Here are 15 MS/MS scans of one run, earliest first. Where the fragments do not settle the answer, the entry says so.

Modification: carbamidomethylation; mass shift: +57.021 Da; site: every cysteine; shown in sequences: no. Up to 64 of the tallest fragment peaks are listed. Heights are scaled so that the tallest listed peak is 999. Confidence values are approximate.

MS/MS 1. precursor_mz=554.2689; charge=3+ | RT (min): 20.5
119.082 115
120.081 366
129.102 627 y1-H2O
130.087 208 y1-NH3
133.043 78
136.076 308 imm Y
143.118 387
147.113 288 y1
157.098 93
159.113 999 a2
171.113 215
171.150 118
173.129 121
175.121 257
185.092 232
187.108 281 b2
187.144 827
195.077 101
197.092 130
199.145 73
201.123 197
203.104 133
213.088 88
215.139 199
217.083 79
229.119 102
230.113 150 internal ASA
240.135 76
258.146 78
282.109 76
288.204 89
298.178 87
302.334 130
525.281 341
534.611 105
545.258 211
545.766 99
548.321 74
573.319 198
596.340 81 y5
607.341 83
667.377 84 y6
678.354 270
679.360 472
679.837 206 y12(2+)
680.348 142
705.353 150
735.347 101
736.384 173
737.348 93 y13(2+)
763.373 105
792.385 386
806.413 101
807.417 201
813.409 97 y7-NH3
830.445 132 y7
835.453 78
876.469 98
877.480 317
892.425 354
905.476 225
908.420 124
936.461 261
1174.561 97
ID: SVDPSSQEYASAYKK via the M+1 peak (95%)
Bonds covered: 6 of 14; Neutral mass: 1659.785 Da (M+1 peak)

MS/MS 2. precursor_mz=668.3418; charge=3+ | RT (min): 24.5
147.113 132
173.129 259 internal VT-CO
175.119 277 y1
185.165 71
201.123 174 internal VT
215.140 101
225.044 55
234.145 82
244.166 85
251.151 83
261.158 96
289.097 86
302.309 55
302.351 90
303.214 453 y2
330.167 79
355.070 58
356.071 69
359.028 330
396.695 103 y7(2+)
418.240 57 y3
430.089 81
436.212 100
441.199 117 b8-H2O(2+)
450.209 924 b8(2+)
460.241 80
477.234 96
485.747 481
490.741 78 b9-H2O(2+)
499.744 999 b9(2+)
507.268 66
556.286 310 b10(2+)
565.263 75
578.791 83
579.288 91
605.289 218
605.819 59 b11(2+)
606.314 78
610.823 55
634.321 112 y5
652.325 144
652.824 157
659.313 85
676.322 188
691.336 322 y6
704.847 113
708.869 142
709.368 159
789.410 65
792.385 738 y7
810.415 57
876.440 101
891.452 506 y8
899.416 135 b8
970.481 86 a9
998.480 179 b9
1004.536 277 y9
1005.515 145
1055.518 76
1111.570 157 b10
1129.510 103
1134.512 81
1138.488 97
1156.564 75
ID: ADRHTFGNVLVTGTDDKR via the M+1 peak (99%)
Bonds covered: 9 of 17; Neutral mass: 2002.004 Da (M+1 peak)

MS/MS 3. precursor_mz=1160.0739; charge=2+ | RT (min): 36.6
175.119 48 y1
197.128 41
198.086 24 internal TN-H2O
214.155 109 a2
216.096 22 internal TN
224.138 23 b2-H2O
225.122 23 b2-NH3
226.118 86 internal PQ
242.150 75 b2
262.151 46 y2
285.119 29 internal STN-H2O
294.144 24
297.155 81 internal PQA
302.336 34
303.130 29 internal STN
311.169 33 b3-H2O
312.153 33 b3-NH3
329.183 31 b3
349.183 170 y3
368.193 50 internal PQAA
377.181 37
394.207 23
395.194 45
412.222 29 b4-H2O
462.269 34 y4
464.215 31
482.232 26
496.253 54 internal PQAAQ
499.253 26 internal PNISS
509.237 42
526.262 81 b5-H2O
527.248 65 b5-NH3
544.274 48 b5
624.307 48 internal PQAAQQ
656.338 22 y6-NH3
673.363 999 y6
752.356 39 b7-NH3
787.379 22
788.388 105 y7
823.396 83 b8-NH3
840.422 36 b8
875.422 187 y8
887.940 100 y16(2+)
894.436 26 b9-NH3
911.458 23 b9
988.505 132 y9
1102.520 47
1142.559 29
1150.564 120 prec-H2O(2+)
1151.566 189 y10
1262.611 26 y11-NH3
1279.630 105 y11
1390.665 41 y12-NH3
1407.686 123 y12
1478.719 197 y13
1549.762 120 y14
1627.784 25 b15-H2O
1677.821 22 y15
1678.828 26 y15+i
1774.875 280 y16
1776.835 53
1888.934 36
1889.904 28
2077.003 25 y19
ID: QISTNPQAAQQYLSDPNISSR via the M+1 peak (99%)
Bonds covered: 17 of 20; Neutral mass: 2318.133 Da (M+1 peak)

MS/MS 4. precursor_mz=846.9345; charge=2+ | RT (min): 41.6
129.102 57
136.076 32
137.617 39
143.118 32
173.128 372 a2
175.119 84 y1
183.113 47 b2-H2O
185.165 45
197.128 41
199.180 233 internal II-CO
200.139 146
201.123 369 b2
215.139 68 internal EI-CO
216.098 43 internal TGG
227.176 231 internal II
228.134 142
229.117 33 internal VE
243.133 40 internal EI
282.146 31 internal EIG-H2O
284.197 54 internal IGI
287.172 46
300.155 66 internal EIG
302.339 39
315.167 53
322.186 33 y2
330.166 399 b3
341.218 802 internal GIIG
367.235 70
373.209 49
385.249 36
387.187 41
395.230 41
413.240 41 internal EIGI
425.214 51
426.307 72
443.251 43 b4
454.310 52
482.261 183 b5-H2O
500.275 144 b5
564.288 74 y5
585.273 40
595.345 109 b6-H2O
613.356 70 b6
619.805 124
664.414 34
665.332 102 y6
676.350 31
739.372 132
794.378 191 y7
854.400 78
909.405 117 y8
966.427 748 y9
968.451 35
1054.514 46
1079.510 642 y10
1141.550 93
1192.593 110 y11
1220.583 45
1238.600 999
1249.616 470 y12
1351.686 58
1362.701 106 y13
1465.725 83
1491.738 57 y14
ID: TVEIGIIGDETGGQFR via the M+1 peak (99%)
Bonds covered: 12 of 15; Neutral mass: 1691.854 Da (M+1 peak)

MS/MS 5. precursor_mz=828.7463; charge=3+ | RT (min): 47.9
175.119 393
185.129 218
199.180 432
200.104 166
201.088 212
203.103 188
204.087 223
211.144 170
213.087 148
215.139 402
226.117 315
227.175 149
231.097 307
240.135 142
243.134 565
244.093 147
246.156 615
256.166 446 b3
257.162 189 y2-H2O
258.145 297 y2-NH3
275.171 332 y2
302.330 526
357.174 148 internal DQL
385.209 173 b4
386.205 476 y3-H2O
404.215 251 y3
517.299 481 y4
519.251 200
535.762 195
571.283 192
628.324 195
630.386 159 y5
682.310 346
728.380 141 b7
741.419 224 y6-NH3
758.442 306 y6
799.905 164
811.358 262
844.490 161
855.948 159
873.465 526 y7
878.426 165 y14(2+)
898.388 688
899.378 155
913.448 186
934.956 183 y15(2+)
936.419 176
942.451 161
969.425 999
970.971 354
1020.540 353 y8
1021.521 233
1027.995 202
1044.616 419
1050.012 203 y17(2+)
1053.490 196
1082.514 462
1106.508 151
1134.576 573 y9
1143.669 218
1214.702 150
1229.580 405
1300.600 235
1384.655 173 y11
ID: AALETELKENSYNFDQLLEQK via the M+1 peak (99%)
Bonds covered: 13 of 20; Neutral mass: 2483.217 Da (M+1 peak)

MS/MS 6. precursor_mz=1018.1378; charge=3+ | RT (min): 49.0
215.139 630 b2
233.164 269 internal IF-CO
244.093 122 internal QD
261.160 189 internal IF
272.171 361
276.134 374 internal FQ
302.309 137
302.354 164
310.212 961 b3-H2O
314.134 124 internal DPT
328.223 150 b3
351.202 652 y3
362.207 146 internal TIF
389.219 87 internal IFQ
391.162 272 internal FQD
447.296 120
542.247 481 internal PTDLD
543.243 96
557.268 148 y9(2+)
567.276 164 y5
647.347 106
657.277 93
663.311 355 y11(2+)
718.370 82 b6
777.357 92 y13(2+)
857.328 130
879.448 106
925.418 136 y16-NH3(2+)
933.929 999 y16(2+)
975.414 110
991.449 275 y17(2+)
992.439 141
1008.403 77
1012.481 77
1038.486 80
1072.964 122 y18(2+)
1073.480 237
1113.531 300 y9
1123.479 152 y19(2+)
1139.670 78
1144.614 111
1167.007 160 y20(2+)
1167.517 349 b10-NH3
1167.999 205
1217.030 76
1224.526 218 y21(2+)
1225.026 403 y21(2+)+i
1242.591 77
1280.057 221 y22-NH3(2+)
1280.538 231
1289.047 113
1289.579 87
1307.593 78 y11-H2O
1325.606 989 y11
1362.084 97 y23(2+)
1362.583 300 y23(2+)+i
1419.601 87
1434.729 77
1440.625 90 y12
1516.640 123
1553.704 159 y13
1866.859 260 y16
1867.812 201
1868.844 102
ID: ITIFQDSTYDPTDLDPDNRFETDFGK via the M+2 peak (98%)
Bonds covered: 14 of 25; Neutral mass: 3051.392 Da (M+2 peak)

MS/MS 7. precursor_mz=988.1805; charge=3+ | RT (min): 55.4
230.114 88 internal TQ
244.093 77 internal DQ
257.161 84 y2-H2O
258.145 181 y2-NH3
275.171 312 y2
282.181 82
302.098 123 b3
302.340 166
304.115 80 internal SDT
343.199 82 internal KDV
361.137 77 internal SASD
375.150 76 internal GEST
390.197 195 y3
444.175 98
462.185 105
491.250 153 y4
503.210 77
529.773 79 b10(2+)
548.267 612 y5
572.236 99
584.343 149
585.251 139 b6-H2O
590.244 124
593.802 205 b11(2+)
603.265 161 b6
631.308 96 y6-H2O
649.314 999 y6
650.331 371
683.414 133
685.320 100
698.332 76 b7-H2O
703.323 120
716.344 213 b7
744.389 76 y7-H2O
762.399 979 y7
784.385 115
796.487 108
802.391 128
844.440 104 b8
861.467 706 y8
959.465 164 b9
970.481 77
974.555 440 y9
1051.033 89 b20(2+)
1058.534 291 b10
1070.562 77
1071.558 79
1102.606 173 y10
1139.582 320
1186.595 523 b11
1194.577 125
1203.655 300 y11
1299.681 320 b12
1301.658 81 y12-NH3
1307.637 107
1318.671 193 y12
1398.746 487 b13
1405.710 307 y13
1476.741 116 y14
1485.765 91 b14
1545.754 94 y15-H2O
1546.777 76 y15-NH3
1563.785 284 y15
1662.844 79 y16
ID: DGESTLLKDVQLVSASDTQLVITGTDQK via the M+1 peak (99%)
Bonds covered: 22 of 27; Neutral mass: 2961.520 Da (M+1 peak)

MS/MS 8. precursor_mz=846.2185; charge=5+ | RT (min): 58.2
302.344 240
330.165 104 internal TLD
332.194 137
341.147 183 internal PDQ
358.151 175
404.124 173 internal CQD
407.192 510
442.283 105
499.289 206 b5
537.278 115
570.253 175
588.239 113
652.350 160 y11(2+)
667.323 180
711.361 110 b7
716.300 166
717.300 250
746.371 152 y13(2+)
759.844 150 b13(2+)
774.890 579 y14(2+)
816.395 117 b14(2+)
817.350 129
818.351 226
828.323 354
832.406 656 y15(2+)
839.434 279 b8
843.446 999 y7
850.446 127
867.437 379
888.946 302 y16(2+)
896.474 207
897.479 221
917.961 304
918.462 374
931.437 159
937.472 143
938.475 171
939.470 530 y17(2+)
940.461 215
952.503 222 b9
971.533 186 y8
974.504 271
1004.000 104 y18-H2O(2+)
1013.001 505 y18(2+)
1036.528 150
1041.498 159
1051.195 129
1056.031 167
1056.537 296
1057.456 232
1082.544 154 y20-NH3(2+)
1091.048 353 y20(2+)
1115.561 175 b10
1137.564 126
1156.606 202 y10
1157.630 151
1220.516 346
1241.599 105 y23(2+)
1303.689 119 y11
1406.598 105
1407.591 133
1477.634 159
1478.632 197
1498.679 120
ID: LAGKEPDQLYCQDLLDSVGVFTLDGGMFGQKPGTYHLR via the M+1 peak (98%)
Bonds covered: 19 of 37; Neutral mass: 4226.056 Da (M+1 peak)

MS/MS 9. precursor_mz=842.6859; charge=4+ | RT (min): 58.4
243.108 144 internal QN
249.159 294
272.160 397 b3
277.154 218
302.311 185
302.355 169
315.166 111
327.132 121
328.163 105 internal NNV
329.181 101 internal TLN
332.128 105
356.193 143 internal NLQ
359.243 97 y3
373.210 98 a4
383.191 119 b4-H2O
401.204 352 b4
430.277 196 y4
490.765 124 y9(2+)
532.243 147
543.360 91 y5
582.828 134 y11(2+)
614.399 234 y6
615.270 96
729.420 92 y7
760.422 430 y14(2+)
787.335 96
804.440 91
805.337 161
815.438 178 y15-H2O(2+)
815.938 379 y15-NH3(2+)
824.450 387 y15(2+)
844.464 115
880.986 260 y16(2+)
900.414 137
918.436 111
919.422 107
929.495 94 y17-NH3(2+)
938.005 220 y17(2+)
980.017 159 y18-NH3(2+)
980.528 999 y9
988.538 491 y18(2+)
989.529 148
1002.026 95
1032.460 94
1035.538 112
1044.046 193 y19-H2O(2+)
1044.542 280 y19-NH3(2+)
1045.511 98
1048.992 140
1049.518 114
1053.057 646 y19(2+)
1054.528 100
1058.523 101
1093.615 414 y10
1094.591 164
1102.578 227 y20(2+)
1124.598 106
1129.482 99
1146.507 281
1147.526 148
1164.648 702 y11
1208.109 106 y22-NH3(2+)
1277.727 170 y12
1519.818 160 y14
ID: SLAEM(ox)GDTLNNVETNLQNQIAIHNDAIAALR via the M+2 peak (40%); else SLAEM(ox)GDTLNNVETNLQNQIAIHNDALAALR via the M+2 peak (40%)
Neutral mass: 3366.714 Da (M+2 peak)

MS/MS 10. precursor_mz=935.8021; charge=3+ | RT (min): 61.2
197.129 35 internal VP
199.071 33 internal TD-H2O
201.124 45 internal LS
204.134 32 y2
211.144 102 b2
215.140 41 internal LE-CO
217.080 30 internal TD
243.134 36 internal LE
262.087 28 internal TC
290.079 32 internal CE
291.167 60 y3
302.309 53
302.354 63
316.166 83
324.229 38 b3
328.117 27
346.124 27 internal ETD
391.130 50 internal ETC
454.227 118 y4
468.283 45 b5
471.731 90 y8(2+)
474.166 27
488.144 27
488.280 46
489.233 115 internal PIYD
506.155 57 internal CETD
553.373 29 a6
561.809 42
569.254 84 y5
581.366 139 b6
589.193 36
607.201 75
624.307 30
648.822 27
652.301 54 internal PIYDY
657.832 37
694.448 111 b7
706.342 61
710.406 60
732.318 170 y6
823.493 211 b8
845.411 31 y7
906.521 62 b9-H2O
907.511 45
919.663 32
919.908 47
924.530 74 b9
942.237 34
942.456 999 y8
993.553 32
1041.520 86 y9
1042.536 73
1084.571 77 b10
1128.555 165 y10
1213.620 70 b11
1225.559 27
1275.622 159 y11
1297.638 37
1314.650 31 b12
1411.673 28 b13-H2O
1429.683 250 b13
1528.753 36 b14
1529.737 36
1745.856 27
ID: IPLSGLLETCETDVFSVPIYDYSGK via the M+2 peak (98%)
Bonds covered: 21 of 24; Neutral mass: 2804.384 Da (M+2 peak)

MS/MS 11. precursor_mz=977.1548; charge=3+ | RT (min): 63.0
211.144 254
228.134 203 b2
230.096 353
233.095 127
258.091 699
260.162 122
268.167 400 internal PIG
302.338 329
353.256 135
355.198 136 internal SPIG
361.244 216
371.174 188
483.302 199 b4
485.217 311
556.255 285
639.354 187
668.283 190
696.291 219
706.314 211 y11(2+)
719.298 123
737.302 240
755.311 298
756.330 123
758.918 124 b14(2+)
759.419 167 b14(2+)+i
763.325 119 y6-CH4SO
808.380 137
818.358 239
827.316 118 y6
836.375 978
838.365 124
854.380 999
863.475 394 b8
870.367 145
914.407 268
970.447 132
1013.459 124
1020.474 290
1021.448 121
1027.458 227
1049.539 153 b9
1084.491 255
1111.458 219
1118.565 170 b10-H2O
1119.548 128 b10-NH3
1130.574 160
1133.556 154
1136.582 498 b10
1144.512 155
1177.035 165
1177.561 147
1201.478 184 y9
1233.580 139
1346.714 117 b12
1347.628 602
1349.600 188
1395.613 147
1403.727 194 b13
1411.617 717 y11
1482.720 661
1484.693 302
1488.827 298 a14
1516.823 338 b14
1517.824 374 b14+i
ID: NLVRPPADWSPIGLPLTCLM(ox)NMEMR via the M+2 peak (40%); else NLVRPPADWSPIGLPLTCLMNM(ox)EMR via the M+2 peak (30%); else NLVRPPADWSPIGLPLTCLMNMEM(ox)R via the M+2 peak (20%)
Neutral mass: 2928.443 Da (M+2 peak)

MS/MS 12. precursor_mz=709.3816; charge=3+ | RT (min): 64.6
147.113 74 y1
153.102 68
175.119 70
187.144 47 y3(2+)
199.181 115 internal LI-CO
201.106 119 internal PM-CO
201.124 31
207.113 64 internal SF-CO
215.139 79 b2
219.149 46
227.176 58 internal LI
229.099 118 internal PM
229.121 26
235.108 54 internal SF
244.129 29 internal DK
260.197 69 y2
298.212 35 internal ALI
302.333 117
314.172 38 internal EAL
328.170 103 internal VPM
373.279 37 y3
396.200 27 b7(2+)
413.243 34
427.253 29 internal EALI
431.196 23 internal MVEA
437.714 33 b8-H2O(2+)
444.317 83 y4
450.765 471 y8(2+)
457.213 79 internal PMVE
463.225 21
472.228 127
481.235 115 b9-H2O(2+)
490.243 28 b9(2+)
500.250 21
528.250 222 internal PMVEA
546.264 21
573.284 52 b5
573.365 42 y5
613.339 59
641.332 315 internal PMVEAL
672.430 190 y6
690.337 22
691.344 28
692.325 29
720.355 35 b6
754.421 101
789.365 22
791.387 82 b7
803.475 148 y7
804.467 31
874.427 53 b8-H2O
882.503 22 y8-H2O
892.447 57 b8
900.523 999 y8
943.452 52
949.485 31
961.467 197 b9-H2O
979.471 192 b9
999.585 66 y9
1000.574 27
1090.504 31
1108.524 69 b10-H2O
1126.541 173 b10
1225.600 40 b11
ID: LTDKDFATSFVPMVEALIK via the M+1 peak (99%)
Bonds covered: 15 of 18; Neutral mass: 2125.123 Da (M+1 peak)

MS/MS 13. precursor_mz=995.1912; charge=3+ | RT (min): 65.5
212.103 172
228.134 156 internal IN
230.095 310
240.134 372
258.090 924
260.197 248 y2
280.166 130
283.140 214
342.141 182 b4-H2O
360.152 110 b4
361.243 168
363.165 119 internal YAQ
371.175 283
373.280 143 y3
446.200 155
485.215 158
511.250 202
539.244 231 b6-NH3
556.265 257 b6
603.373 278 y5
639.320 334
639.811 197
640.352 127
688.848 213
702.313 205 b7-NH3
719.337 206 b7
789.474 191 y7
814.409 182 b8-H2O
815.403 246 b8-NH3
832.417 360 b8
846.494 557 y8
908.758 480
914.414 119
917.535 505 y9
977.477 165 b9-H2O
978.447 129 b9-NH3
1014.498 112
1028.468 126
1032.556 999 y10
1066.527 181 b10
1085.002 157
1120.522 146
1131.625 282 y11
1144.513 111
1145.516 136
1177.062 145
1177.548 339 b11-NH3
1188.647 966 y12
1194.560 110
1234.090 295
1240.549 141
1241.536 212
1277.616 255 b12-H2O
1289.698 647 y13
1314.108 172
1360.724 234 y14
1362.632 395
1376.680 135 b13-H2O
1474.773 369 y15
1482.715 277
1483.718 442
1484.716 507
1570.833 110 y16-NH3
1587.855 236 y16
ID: QGSSPVYLYAQTVINATGVDAGSVTELLK via the M+2 peak (99%)
Bonds covered: 18 of 28; Neutral mass: 2982.552 Da (M+2 peak)

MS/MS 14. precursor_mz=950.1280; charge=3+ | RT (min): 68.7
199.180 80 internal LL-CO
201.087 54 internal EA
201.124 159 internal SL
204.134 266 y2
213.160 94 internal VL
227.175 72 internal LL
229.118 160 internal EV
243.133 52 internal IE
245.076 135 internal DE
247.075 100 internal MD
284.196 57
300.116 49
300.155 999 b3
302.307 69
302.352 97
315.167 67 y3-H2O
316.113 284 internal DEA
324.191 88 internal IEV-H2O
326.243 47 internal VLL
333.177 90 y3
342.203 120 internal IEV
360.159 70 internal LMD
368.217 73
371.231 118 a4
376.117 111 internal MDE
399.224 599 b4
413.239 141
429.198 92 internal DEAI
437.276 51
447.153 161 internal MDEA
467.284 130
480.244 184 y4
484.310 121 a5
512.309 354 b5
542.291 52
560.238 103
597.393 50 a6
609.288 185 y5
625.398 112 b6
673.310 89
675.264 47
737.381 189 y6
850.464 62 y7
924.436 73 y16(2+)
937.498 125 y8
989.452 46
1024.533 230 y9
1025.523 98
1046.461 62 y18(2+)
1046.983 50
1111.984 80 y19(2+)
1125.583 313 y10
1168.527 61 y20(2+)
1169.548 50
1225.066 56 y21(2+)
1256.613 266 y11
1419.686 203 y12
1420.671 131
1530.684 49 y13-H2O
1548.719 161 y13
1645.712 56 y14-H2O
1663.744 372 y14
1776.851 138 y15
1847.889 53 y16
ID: GIEVLLMDEAIDEYMTSSLKEFEGK via the M+1 peak (99%)
Bonds covered: 20 of 24; Neutral mass: 2847.362 Da (M+1 peak)

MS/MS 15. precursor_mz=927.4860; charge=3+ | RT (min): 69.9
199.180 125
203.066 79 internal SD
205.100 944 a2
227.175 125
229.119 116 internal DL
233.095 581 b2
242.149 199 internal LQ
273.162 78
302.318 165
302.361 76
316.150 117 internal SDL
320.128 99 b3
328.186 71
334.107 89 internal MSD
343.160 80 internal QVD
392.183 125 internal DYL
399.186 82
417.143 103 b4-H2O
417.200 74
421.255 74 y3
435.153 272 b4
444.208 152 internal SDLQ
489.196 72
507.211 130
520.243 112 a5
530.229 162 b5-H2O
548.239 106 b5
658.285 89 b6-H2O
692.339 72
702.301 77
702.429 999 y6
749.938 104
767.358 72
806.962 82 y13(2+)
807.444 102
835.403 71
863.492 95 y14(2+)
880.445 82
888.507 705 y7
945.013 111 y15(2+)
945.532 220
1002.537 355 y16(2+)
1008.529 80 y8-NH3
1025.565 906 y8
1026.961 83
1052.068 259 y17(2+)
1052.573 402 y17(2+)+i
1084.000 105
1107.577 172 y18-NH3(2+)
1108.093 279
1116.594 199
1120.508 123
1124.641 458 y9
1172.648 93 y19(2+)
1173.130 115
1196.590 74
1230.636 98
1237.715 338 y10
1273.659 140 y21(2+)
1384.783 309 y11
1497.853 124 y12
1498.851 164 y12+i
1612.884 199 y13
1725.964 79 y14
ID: TMSDLQVDYLDLFLVHWPLAFVR via the M+2 peak (98%)
Bonds covered: 17 of 22; Neutral mass: 2779.436 Da (M+2 peak)

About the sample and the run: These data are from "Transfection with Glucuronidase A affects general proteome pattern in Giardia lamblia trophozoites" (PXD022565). Source species: Giardia duodenalis assemblage B. The study tests how stable transfection with a plasmid expressing a foreign gene (E. coli glucuronidase A, GusA, with a puromycin resistance marker) changes the whole proteome of Giardia lamblia WBC6 trophozoites. Untransfected and GusA-transfected trophozoites were compared by label-free shotgun proteomics with three biological replicates each and three repeat injections. Enzyme: trypsin. Spectra were acquired by HCD fragmentation; the instrument was Q Exactive HF.